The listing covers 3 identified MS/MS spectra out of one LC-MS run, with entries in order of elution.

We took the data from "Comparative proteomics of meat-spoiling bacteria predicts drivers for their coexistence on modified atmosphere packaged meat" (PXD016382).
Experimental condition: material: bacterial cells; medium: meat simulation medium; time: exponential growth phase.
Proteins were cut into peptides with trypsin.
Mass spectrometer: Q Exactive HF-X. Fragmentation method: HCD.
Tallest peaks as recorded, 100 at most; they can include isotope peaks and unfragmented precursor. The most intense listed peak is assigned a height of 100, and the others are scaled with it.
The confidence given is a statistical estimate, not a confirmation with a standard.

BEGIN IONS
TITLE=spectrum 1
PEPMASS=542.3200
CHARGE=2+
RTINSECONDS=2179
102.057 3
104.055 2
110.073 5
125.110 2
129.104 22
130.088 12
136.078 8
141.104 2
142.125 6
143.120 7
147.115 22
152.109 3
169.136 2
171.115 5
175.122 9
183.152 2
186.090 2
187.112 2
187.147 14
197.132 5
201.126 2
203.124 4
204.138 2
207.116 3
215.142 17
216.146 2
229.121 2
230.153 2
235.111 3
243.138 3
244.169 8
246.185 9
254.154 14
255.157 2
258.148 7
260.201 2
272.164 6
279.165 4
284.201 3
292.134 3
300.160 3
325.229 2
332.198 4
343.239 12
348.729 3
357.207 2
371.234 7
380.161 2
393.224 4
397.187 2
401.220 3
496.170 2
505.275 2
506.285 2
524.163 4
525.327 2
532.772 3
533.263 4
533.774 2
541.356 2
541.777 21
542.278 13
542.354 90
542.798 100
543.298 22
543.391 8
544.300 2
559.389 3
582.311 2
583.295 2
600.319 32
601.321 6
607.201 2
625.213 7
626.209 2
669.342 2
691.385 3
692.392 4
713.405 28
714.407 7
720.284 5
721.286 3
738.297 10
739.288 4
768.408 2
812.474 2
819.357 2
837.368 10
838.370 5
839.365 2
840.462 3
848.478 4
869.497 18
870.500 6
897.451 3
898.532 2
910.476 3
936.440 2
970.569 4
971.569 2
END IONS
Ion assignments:
y1 +K: 147.12
y2 +G: 204.14
y4 +GA: 332.20
y7 +GPN: 600.32
y8 +L: 713.41
y8++: 357.21
y9 +V: 812.47
y10 +G: 869.50
b2 +LT: 215.14
b3 +G: 272.16
b4 +V: 371.23
y1-H2O: 129.10
y1-NH3: 130.09
y2-NH3: 187.11
y3-NH3: 258.15
y7-NH3: 583.30
b2-H2O: 197.13
b3-H2O: 254.15
a2: 187.15
a3: 244.17
a4: 343.24
int LG-CO: 143.12
int LG: 171.12
int GAG: 186.09
int PNGAG: 397.19
b2 13C: 216.15
b3-H2O 13C: 255.16
y7 13C: 601.32
y8 13C: 714.41
y10 13C: 870.50
Rank 1: LTGVLGPNGAGK - very strong

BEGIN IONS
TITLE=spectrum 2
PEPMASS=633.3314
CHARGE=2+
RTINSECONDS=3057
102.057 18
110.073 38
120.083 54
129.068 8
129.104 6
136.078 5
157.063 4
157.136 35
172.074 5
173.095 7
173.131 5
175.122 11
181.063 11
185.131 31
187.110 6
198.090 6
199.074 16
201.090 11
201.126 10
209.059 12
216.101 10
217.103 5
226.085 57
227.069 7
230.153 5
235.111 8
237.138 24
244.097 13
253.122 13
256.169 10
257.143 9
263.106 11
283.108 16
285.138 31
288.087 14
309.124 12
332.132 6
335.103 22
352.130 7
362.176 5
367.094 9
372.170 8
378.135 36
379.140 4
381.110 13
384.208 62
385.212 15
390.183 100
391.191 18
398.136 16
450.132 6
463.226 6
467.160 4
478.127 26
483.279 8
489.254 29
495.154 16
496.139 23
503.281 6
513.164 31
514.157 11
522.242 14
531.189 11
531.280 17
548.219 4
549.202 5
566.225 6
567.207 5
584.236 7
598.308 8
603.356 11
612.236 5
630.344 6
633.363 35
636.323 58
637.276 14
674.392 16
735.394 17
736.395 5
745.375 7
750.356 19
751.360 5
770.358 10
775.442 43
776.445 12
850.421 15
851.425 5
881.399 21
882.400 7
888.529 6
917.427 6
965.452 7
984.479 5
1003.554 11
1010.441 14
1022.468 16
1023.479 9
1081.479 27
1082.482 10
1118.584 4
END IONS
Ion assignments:
y1 +R: 175.12
y5: 603.36
y6 +A: 674.39
y7 +T: 775.44
y8 +I: 888.53
y9 +D: 1003.55
y10 +D: 1118.58
b2 +FD: 263.11
b3 +D: 378.14
a2: 235.11
imm. E: 102.06
imm. F: 120.08
b3 13C: 379.14
y7 13C: 776.45
Rank 1: FDDITASLVER - strong

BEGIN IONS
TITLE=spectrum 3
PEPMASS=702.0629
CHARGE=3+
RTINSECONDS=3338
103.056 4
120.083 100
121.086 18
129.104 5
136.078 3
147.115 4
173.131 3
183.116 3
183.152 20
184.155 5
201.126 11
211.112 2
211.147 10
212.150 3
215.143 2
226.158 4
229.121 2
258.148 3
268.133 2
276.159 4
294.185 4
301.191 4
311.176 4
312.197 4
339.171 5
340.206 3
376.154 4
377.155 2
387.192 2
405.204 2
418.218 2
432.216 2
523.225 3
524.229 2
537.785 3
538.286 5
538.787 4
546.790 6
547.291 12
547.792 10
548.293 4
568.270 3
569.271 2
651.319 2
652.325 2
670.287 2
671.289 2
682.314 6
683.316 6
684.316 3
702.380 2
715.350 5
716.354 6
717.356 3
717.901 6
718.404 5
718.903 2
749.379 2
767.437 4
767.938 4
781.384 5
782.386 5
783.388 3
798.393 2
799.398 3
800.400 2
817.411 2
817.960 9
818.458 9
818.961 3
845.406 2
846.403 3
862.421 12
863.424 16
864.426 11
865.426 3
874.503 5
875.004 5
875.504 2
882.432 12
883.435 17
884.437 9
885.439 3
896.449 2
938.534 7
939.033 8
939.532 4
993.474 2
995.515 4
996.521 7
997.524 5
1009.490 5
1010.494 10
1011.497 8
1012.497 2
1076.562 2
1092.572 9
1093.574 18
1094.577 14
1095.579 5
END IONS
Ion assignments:
y1 +K: 147.12
y3 +GP: 301.19
y13++: 717.90
y14++ +V: 767.44
y15++ +T: 817.96
y16++ +L: 874.50
y18++ +GA: 938.53
b2 +EV: 229.12
y1-H2O: 129.10
y2-H2O: 226.16
b2-H2O: 211.11
b3-H2O: 268.13
b4-H2O: 339.17
a2: 201.13
a3: 258.15
imm. F: 120.08
imm. F 13C: 121.09
y13++ 13C: 718.40
y13++ 13C2: 718.90
y14++ 13C: 767.94
y15++ 13C: 818.46
y15++ 13C2: 818.96
y16++ 13C: 875.00
y16++ 13C2: 875.50
y18++ 13C: 939.03
y18++ 13C2: 939.53
Rank 1: EVGALTVGVVTRPFTFEGPK - strong
Likely interfering peptide: NPKPYDFFPLTVNYEEK, 3+, precursor 701.02. Ions: y2 276.16, b3 340.21, y3 405.20, y4 568.27, y5 682.31, b6 715.35, y6 781.38, b7 862.42, y7 882.43, y8 995.52, b8 1009.49, y9 1092.57